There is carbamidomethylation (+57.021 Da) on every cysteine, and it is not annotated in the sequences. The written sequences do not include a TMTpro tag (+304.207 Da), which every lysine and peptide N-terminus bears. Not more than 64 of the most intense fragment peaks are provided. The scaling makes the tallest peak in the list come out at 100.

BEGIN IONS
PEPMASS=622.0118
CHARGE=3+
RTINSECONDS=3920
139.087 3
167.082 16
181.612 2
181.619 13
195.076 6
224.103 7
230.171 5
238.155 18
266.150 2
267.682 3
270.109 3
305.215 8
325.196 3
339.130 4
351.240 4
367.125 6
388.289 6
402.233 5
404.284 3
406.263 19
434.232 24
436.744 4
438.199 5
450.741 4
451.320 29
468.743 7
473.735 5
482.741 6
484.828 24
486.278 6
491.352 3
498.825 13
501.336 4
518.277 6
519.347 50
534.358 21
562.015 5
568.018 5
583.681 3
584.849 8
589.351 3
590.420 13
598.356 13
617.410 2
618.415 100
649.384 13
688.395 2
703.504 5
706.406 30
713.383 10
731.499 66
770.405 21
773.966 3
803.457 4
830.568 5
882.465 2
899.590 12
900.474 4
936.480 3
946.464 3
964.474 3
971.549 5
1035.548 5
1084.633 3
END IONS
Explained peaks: 451.320 = y1 | 598.356 = y2 | 713.383 = y3 | 770.405 = y4 | 434.232 = y5 2+ | 406.263 = b1 | 519.347 = b2 | 618.415 = b3 | 731.499 = b4 | 830.568 = b5 | 534.358 = y2-CH4SO | 649.384 = y3-CH4SO | 706.406 = y4-CH4SO | 803.457 = y5-CH4SO | 402.233 = y5-CH4SO 2+ | 936.480 = y6-H3PO4 | 468.743 = y6-H3PO4 2+ | 1035.548 = y7-H3PO4 | 518.277 = y7-H3PO4 2+ | 501.336 = b2-H2O | 899.590 = b6-H3PO4 | 491.352 = a2 | 590.420 = a3 | 703.504 = a4 | 589.351 = p-H3PO4 3+ | 270.109 = int. PGD | 305.215 = cleaved tag
Suggested sequence: TLVLVS[Phospho]PGDM[Oxidation]K - near certain
Monoisotopic mass: 1863.0074 Da
Mass error: +3.3 ppm
Matched intensity: 69%
Bonds covered: 10 of 10
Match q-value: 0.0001
Residues whose order the peaks leave open: none

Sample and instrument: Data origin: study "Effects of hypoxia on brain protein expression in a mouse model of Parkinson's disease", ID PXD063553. The material is from Mus musculus. The sample: strain: C57BL/6J; material: substantia nigra; extract: phosphopeptide enrichment (Fe-NTA); method: TMTpro multiplex, Orbitrap LC-MS/MS; mixed conditions: alpha-synuclein monomer or preformed fibril injection, normoxia (21% oxygen) or hypoxia (11% oxygen). The protease used was trypsin. The spectra were recorded with HCD fragmentation.